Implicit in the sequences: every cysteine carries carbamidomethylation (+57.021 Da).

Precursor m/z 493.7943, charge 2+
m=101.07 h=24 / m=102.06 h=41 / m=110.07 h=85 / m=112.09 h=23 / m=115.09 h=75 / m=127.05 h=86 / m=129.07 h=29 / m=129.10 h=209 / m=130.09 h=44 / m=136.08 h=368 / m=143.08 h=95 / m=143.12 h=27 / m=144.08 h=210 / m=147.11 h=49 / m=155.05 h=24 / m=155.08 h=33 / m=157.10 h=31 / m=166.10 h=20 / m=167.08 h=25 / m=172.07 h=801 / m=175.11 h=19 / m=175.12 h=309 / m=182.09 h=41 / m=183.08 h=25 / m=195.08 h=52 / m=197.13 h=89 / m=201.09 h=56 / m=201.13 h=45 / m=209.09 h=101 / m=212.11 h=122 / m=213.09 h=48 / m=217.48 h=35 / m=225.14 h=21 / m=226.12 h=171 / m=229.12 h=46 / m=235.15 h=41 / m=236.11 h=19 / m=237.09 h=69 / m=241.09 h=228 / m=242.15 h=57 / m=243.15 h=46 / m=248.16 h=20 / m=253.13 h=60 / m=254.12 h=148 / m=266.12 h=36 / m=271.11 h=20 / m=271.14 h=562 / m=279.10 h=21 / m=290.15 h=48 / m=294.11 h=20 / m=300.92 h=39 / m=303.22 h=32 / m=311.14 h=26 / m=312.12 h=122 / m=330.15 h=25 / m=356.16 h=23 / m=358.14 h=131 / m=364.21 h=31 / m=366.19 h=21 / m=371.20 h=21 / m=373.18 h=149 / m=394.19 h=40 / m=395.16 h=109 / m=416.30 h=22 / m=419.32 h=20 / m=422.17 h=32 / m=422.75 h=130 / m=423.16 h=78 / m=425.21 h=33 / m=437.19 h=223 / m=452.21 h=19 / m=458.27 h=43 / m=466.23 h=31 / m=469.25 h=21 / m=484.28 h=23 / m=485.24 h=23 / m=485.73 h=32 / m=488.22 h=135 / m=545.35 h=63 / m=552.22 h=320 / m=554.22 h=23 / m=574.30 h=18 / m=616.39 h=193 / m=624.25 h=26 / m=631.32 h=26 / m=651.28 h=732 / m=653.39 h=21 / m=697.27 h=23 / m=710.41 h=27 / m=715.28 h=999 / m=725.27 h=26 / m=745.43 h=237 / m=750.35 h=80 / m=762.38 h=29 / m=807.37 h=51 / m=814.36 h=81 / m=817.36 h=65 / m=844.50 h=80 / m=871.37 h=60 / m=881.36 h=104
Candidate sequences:
* AAVEAEIKR - highly likely
Chemical formula: C42H75N13O14 | Error: +18.6 ppm | Explained intensity: 15% | Bond coverage: 8 of 8 | From protein: tRNA uridine 5-carboxymethylaminomethyl modification enzyme MnmG (mnmG, A0AAW8RDJ3) | Precursor neutral mass: 985.574 Da
Annotated peaks:
mz,ion
175.12,y1
303.22,y2
416.30,y3
545.35,y4
616.39,y5
745.43,y6
844.50,y7
422.75,y7++
458.27,y8++
143.08,b2
242.15,b3
371.20,b4
364.21,y6-H2O++
115.09,a2
102.06,immonium E
112.09,immonium R-NH3
Likely co-fragmented peptide: NGVYDM(ox)DR [z=2] - b2 172.07, b3 271.14, y2 290.15, y3 437.19, y4 552.22, y5 715.28, y6 814.36, y7 871.37

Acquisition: Experimental condition: material: bacterial cells; medium: meat simulation medium; time: exponential growth phase. Enzymatic digestion was performed using trypsin. Fragmentation by HCD; spectra measured on Q Exactive HF-X.